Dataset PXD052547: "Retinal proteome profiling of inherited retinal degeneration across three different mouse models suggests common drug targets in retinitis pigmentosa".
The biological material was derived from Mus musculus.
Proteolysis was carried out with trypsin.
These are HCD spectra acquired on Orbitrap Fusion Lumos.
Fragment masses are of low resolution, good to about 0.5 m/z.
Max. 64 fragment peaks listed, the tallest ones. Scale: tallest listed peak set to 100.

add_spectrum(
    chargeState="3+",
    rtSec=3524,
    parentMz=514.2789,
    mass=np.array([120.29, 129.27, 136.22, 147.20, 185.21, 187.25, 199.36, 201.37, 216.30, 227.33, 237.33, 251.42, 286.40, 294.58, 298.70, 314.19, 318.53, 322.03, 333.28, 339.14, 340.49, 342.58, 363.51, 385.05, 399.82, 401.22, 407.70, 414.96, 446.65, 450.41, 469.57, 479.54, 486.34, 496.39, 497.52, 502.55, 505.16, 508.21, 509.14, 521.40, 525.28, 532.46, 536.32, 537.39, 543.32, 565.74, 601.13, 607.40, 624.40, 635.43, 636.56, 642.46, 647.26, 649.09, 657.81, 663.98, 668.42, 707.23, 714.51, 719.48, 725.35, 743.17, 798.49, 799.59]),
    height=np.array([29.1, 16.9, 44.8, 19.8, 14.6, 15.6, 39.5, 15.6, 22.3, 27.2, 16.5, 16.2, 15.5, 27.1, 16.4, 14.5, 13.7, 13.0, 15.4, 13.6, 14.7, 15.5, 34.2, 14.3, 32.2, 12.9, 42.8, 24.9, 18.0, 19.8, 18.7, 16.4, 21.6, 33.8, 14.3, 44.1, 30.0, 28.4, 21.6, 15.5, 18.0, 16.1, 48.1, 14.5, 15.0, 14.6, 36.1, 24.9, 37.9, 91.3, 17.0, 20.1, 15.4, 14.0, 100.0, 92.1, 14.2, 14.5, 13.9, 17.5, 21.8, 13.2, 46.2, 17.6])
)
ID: EKVGEVTYVELFK
Posterior probability: 90%
Lower-ranked matches: QAGQGLSTRALGEPR 10%
Modifications: none
Precursor mass error: -2.3 ppm
Backbone bonds with an ion: 7 of 12
Measured neutral mass: 1539.815 Da
Residues whose order the peaks leave open: E1-E5, E10-L11
Labelled peaks (best match): immonium Y at 136.22, y1 at 147.20, y6(2+) at 399.82, y7(2+) at 450.41, b5-18 at 525.28, y4 at 536.32, y4 isotope at 537.39, b5 at 543.32, b11(2+) at 624.40, y5 at 635.43, y5 isotope at 636.56, b6 or y11(2+) at 642.46, y6 at 798.49, y6 isotope at 799.59